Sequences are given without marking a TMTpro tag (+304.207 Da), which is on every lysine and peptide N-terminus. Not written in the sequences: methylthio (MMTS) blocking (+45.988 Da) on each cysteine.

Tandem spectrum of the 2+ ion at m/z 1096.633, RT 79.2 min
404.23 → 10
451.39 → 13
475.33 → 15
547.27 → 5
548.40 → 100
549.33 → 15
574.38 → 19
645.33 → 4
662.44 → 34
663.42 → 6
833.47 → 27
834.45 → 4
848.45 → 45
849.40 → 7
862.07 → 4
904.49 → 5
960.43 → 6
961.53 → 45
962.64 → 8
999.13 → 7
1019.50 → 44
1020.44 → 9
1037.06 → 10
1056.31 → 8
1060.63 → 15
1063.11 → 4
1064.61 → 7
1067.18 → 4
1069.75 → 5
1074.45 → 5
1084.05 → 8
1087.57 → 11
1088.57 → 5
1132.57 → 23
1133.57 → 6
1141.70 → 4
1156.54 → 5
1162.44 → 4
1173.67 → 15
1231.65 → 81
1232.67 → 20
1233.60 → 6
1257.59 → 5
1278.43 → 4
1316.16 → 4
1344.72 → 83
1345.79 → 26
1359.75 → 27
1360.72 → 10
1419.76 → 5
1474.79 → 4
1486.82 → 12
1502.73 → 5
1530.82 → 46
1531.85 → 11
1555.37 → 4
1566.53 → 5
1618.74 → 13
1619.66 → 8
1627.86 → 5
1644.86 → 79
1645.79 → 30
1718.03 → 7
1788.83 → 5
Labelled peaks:
451.39  y1 +K
548.40  y2 +P
662.44  y3 +N
848.45  y4 +W
961.53  y5 +I
1060.63  y6 +V
1173.67  y7 +L
1359.75  y9 +AD
1474.79  y10 +D
1618.74  y12 +GS
1718.03  y13 +V
1788.83  y14 +A
404.23  b1 +V
475.33  b2 +A
574.38  b3 +V
833.47  b6 +GSD
904.49  b7 +A
1019.50  b8 +D
1132.57  b9 +L
1231.65  b10 +V
1344.72  b11 +I
1530.82  b12 +W
1644.86  b13 +N
645.33  y3-NH3
1627.86  b13-NH3
1502.73  a12
1087.57  precursor-H2O 2+
549.33  y2 isotope
663.42  y3 isotope
834.45  b6 isotope
849.40  y4 isotope
962.64  y5 isotope
1020.44  b8 isotope
1133.57  b9 isotope
1232.67  b10 isotope
1345.79  b11 isotope
1360.72  y9 isotope
1531.85  b12 isotope
1619.66  y12 isotope
1645.79  b13 isotope
Best match: VAVGSDADLVIWNPK
P(correct): 0.99
Alternatives: none found
PTMs: only the fixed ones; Molecular formula: C88[13C]14H164N20[15N]4O28; Calculated monoisotopic mass: 2191.2498 Da; Share of listed intensity explained: 87%; Cleavages seen: 13 of 14; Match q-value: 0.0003; Source protein: Dihydropyrimidinase-related protein 4 (DPYSL4, O14531); Location: 401-415; Taxon: Homo sapiens; Measured neutral mass: 2191.251 Da; Order not shown by the fragments: G4-S5

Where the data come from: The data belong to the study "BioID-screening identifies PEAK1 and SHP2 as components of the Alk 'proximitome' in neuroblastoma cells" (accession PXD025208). The sample analysed here came from Homo sapiens. Streptavidin pull-down of biotinylated proteins, on-bead LysC/trypsin digestion, TMTpro 16-plex labelling, high-pH reversed-phase fractionation into 5 fractions; nanoLC C18 on Orbitrap Fusion Lumos, SPS-MS3 reporter quantitation. Sample conditions: strain: neuroblastoma cell line expressing inducible ALK-BirA*; material: cells; extract: streptavidin pull-down of biotinylated proteins. The proteins underwent trypsin digestion. Precursors were fragmented using CID; instrument: Orbitrap Fusion Lumos. Fragment masses are of low resolution, good to about 0.5 m/z.